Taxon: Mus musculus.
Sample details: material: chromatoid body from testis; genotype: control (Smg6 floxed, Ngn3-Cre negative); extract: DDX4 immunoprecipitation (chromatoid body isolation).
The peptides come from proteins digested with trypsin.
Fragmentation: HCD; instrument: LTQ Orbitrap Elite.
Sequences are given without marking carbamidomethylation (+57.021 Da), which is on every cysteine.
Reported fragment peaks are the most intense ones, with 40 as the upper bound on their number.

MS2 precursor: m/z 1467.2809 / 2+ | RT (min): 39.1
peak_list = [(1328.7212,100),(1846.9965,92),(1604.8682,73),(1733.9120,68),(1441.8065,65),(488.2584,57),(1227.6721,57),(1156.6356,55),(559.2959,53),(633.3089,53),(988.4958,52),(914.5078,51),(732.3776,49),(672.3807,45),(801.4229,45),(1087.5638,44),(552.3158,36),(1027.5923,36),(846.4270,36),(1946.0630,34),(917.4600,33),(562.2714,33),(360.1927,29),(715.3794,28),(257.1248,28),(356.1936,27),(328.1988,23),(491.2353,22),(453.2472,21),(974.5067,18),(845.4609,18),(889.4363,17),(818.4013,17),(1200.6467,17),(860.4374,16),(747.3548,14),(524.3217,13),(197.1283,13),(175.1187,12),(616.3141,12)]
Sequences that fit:
1. VGAGAPVYMAAVLEYLTAEILELAGNAAR - near certain
Modified residues: none
Formula: C132H213N33O40S
Monoisotopic mass: 2932.5368 Da
Precursor error: +3.5 ppm
Bond coverage: 21 of 28
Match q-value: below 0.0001
Residues whose order the peaks leave open: V1-A5, G25-A28
Fragment ions: {"y13": 1328.7212, "y17": 1846.9965, "y15": 1604.8682, "y16": 1733.9120, "y14": 1441.8065, "y5": 488.2584, "y12": 1227.6721, "y11": 1156.6356, "y6": 559.2959, "int(PVYMAA)": 633.3089, "b11": 988.4958, "y9": 914.5078, "y7": 672.3807, "y8": 801.4229, "b12": 1087.5638, "b7": 552.3158, "y10": 1027.5923, "b9": 846.4270, "y18": 1946.0630, "b10": 917.4600, "int(PVYMA)": 562.2714, "int(PVY)": 360.1927, "b8": 715.3794, "int(NAA)": 257.1248, "b5": 356.1936, "a5": 328.1988, "int(PVYM)": 491.2353, "b6": 453.2472, "b13": 1200.6467, "a7": 524.3217, "int(PV)": 197.1283, "y1": 175.1187}